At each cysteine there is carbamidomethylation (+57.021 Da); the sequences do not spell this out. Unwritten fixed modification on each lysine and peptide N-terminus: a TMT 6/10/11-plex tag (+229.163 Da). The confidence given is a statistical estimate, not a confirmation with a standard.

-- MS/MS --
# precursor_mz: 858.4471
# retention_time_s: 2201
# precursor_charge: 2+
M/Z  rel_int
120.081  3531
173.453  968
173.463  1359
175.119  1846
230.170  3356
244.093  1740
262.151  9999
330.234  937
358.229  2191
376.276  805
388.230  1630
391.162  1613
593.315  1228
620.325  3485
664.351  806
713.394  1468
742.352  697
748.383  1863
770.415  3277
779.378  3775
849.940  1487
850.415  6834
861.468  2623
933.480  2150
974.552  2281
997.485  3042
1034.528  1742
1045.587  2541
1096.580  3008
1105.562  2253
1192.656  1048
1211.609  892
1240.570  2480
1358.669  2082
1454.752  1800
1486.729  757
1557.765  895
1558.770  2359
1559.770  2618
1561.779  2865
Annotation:
y1	175.119
y2	262.151
y6	742.352
y9	1096.580
y10	1211.609
y11	1358.669
b1	358.229
b3	620.325
b4	748.383
b5	861.468
b6	974.552
b7	1045.587
b8	1192.656
b10	1454.752
a1	330.234
precursor-NH3 2+	849.940
int DQ	244.093
int FDQ	391.162
imm. F	120.081
intact tag	230.170
Assignment: QFDQLLAFFDSR, good, 90%
Modified residues: only the fixed ones; Calculated monoisotopic mass: 1714.8882 Da; Share of listed intensity explained: 53%; Backbone bonds with an ion: 10 of 11; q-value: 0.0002; Observed mass: 1714.880 Da; Order not fixed by the main ion series: F9-D10

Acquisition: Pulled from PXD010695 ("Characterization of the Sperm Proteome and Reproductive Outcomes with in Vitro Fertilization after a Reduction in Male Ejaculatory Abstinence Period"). Taxon: Homo sapiens. Sample conditions: material: sperm from semen; clinical group: normal. Enzyme used for proteolysis: trypsin. Fragmentation was carried out by HCD, with Orbitrap Fusion as the instrument.